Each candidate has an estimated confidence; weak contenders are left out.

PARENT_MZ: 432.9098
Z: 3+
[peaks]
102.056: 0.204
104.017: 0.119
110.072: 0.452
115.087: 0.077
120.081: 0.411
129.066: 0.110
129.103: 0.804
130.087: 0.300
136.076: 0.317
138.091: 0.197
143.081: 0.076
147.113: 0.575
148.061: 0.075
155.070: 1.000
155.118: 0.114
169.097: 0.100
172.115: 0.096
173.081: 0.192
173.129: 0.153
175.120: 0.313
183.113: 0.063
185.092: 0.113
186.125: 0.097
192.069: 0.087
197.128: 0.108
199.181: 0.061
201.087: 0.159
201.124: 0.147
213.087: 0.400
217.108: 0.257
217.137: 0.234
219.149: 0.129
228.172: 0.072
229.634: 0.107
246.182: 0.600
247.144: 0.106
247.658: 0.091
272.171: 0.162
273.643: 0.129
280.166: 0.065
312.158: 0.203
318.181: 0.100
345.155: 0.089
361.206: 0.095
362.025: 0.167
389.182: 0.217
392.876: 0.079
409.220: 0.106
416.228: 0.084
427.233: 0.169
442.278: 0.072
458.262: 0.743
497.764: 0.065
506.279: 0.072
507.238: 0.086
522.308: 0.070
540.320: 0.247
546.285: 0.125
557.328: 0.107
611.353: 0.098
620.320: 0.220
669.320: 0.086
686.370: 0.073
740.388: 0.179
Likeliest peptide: GGKPSIAEVPDVK (confidence 99%)
Modifications: none; Chemical formula: C57H97N15O19; Matched intensity: 38%; Protein match: Putative carbonic anhydrase-like protein YbcF (ybcF, O34823); Location: 152-164; Residues the ladder does not order: G1-S5
Ions assigned:
102.056  immonium E
129.103  y1-H2O
130.087  y1-NH3
147.113  y1
228.172  y2-H2O
229.634  y4^2
246.182  y2
312.158  internal VPD
361.206  y3
409.220  b5-H2O
427.233  b5
458.262  y4
522.308  b6-H2O
540.320  b6
557.328  y5
611.353  b7
686.370  y6
740.388  b8

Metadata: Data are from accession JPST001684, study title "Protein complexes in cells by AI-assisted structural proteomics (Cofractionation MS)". The sample originates from Bacillus subtilis subsp. subtilis str. 168. Recorded for this sample: strain: 168. Digestion was done with trypsin. Which instrument? Q Exactive.